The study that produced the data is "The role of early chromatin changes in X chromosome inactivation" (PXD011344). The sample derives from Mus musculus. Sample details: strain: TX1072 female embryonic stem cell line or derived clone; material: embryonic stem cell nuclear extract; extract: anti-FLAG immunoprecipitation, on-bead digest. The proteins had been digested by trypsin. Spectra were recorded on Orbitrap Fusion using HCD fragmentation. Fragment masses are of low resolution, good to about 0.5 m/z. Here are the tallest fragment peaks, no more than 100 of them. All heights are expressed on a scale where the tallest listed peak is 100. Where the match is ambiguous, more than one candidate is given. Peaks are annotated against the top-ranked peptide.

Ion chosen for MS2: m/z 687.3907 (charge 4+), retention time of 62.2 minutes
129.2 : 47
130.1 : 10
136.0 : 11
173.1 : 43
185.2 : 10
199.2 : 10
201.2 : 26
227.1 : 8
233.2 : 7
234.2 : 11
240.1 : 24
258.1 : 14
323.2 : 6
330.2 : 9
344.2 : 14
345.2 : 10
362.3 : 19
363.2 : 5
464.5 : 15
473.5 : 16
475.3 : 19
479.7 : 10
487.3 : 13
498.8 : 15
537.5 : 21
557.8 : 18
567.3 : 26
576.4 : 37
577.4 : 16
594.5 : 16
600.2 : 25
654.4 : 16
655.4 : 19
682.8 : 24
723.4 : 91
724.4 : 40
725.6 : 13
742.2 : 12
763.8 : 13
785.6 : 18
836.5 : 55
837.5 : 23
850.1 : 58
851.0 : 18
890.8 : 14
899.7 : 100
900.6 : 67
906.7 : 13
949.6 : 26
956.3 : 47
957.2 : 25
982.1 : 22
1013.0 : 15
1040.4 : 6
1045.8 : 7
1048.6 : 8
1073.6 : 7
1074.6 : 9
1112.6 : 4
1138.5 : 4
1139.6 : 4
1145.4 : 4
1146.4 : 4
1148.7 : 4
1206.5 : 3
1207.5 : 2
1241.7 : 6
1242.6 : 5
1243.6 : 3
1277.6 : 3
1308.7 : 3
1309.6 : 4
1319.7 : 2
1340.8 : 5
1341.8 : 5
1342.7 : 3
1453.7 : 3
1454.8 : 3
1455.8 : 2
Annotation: 234.2 is y2 +SK, 362.3 is y3 +Q, 475.3 is y4 +I, 576.4 is y5 +T, 723.4 is y6 +F, 836.5 is y7 +L, 949.6 is y8 +L, 1048.6 is y9 +V, 1145.4 is y20^2, 763.8 is y20^3, 201.2 is b2 +TV, 330.2 is b3 +E, 464.5 is b8^2, 785.6 is b14^2, 850.1 is b15^2 +E, 567.3 is b15^3, 899.7 is b16^2 +V, 600.2 is b16^3, 956.3 is b17^2 +L, 1013.0 is b18^2 +L, 129.2 is y1-H2O, 344.2 is y3-H2O, 173.1 is a2, 363.2 is y3 isotope, 577.4 is y5 isotope, 724.4 is y6 isotope, 837.5 is y7 isotope
Suggested sequence: TVEKPPKFTEKGNLEVLLFTIQSK (prob. 99%)
Modified residues: none
Elemental formula: C127H208N30O37
Theoretical neutral mass: 2745.5317 Da
Matched intensity: 59%
Backbone bonds with an ion: 13 of 23
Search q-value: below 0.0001
Order not shown by the fragments: T1-V2, P5-F8, T9-L14, S23-K24